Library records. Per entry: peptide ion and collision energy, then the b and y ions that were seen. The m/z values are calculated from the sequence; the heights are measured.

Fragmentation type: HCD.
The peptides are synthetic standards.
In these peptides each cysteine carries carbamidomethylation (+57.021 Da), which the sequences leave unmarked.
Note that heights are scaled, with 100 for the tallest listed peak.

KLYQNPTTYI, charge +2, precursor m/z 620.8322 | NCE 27
132.102|29(y1)  242.186|4(b2)
295.165|84(y2)  396.213|7(y3)
405.250|6(b3)  473.753|2(b8²⁺)
533.308|5(b4)  555.285|2(b9²⁺)
594.313|22(y5)  647.351|28(b5)
708.356|5(y6)  744.404|3(b6)
845.452|31(b7)  946.499|100(b8)
1109.563|45(b9)

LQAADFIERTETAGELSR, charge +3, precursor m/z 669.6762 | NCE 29
175.119|2(y1)  242.150|23(b2)
313.187|6(b3)  375.235|2(y3)
384.224|1(b4)  560.291|4(y10²⁺)
561.299|4(y5)  624.813|3(y11²⁺)
632.336|3(y6)  637.822|1(b11²⁺)
681.355|6(y12²⁺)  733.384|4(y7)
754.889|17(y13²⁺)  812.402|15(y14²⁺)
847.921|26(y15²⁺)  862.427|2(y8)
883.439|100(y16²⁺)  916.955|1(b17²⁺)
947.469|7(y17²⁺)  963.474|2(y9)
1274.638|1(b11)

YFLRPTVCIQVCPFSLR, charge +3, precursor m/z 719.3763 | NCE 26
175.119|4(y1)  310.182|12(y5²⁺)
311.139|11(b2)  375.235|3(y3)
390.197|20(y6²⁺)  439.250|4(b7²⁺)
439.731|3(y7²⁺)  519.266|47(b8²⁺)
575.807|31(b9²⁺)  580.324|15(b4)
619.356|86(y5)  639.837|39(b10²⁺)
689.371|22(b11²⁺)  779.387|100(y6)
866.953|3(y14²⁺)  877.493|27(b7)
878.455|87(y7)  923.495|26(y15²⁺)
997.029|3(y16²⁺)  1006.514|42(y8)
1037.524|36(b8)  1119.598|4(y9)
1150.608|24(b9)  1278.666|11(b10)
1377.735|9(b11)